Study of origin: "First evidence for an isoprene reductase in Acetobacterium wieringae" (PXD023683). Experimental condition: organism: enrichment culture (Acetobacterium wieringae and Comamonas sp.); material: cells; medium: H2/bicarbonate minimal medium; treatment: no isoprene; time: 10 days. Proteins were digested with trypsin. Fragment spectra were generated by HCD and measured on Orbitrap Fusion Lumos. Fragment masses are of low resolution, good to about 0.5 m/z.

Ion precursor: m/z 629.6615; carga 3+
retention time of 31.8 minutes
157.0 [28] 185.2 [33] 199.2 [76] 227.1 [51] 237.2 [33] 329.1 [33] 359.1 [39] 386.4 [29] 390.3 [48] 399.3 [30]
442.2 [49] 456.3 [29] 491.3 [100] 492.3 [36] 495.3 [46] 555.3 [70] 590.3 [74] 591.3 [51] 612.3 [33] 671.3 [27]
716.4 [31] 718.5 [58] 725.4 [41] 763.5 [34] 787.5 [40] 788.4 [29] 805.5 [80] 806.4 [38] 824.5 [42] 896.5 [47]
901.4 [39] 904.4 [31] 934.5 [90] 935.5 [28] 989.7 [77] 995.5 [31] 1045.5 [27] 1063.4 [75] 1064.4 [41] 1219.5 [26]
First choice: IIAEQLGVEESQVTNEK
Assignment confidence: 99%
Modified residues: none
Formula: C80H135N21O31
Mass error: -0.3 ppm
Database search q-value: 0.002
Assigned peaks: 199.2: a2 | 227.1: b2 | 390.3: y3 | 491.3: y4 | 492.3: y4 iso1 | 555.3: b5 | 590.3: y5 | 718.5: y6 | 725.4: b7 | 805.5: y7 | 824.5: b8 | 934.5: y8 | 935.5: y8 iso1 | 1045.5: y9-H2O | 1063.4: y9 | 1064.4: y9 iso1 | 1219.5: y11